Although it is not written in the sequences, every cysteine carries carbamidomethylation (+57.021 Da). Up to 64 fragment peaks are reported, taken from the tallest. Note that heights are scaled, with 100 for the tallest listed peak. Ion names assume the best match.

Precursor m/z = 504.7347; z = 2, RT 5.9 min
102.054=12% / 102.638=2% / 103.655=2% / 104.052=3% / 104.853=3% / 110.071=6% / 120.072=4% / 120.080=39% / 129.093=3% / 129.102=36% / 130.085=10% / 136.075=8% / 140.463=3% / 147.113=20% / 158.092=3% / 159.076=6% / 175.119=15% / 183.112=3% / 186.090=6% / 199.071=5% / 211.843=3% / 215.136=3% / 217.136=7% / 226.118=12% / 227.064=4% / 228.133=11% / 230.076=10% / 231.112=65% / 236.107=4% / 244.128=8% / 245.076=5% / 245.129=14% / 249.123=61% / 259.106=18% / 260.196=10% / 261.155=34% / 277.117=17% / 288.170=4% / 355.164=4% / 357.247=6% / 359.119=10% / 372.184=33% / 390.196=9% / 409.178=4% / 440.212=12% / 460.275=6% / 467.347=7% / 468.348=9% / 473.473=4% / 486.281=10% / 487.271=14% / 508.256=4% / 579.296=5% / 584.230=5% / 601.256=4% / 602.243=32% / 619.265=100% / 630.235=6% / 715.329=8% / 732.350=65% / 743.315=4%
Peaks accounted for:
y1 147.113
y2 261.155
y6 732.350
y7(2+) 440.212
b2 277.117
b3 390.196
b5 619.265
y1-H2O 129.102
y1-NH3 130.085
y2-NH3 244.128
y3-H2O 372.184
y6-NH3 715.329
b2-H2O 259.106
b5-H2O 601.256
b5-NH3 602.243
a1 102.054
a2 249.123
int DE-H2O 227.064
int LN 228.133
int ND 230.076
int DE 245.076
int NDE 359.119
immonium F 120.080
Suggested sequence: EFLNDENK - 0.99
PTMs: none
Calculated monoisotopic mass: 1007.4560 Da
Cleavages seen: 6 of 7
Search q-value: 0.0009
Order taken from the database: N4-D5

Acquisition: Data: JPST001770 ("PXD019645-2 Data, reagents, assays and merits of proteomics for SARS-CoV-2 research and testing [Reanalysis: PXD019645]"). For digestion, trypsin was used. The instrument used was Orbitrap Fusion Lumos.